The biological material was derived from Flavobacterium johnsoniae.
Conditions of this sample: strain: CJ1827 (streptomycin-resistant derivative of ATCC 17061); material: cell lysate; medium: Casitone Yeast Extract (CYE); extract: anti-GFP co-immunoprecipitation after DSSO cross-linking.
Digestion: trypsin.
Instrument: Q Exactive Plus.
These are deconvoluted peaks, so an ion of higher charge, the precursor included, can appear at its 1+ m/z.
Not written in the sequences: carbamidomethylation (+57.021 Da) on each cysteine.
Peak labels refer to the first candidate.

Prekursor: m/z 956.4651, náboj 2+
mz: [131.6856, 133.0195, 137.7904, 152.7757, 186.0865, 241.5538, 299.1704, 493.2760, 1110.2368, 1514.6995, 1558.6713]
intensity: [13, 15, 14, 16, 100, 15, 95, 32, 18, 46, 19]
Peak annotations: {"186.0865": "b(2)", "299.1704": "b(3)", "1514.6995": "y(13)", "493.2760": "y(5)"}
Interpretation: GQLVTNDYWDNLAAGFK - 90%
Modifications: none
Monoisotopic mass: 1910.9163 Da
Share of listed intensity explained: 71%
Bond coverage: 4 of 16
Protein's organism: Flavobacterium johnsoniae
Neutral mass: 1910.916 Da
Order not fixed by the main ion series: G1-Q2, T5-L12, A13-K17